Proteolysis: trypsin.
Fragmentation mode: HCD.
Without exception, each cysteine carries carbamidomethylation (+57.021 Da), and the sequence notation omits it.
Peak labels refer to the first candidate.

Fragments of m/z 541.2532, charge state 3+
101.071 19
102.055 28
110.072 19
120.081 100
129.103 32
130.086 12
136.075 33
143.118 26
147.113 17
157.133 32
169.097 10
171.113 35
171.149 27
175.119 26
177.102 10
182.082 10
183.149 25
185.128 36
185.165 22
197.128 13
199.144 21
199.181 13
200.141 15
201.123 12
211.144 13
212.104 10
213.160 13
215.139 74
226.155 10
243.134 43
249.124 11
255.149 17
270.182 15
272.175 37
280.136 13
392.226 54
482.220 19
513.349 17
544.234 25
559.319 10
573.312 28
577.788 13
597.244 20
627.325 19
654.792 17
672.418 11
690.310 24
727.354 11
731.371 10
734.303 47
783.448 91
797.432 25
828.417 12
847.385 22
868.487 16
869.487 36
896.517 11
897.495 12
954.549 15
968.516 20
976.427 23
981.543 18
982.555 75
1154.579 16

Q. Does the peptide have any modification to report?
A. No modification to report.

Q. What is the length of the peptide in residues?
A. Number of residues: 13.

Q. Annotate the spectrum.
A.
- 175.12: y1 +R
- 482.22: y3 +CF
- 597.24: y4 +D
- 734.30: y5 +H
- 847.39: y6 +L
- 976.43: y7 +E
- 654.79: y10++ +GFQ
- 690.31: y11++ +A
- 243.13: b2 +LE
- 544.23: y8-NH3++
- 215.14: a2
- 101.07: imm. Q
- 102.06: imm. E
- 110.07: imm. H
- 120.08: imm. F

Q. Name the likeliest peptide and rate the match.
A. LEAGFQELHDCFR (almost certain)

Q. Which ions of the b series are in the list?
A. b2.

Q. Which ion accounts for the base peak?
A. m/z 120.081, ion imm. F, the immonium ion of phenylalanine.

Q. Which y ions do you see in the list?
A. y1, y3, y4, y5, y6, y7, y10 and y11.

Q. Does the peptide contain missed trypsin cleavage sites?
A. None were missed.